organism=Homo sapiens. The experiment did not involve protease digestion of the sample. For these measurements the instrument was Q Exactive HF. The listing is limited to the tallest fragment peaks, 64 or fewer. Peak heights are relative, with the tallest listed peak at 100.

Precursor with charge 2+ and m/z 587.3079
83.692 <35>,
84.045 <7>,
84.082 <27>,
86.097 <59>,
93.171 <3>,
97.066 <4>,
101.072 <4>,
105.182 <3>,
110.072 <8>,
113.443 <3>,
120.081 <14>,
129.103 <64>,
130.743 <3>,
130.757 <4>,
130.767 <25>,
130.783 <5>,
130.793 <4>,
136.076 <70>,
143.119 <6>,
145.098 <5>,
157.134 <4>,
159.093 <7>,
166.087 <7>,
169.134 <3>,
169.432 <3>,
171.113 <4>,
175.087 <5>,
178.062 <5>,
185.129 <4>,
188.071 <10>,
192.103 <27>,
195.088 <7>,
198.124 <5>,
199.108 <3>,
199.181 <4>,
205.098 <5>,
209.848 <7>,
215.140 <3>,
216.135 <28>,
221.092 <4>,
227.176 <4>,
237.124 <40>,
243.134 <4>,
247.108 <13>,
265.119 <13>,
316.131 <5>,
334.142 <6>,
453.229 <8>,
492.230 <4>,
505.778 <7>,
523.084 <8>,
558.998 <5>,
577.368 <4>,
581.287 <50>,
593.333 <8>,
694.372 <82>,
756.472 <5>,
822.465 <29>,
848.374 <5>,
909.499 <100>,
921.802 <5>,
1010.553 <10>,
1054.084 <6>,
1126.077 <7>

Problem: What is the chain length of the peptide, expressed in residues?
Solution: 9 residues long.

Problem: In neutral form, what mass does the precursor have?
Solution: Evaluating 2 × (m/z − 1.00728) gives 1172.601 Da.

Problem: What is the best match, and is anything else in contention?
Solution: YTSKLQRMF
Est. probability: 99%

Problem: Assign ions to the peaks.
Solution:
166.087,y1
453.229,y3
581.287,y4
694.372,y5
822.465,y6
909.499,y7
1010.553,y8
505.778,y8²⁺
265.119,b2
593.333,b5
247.108,b2-H2O
334.142,b3-H2O
237.124,a2
198.124,internal SK-H2O
216.135,internal SK
84.045,imm. Q-NH3
84.082,imm. K-NH3
86.097,imm. L/I
101.072,imm. Q
120.081,imm. F
136.076,imm. Y

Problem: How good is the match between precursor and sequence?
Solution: The error is 0.0 ppm, given a calculated m/z of 587.3079.

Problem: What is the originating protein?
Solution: Cullin-1 (CUL1, Q13616), residues 500 to 508.

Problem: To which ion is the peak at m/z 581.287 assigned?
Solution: m/z 581.287 is assigned as y4, that is, the last 4 residues (QRMF), charge 1+.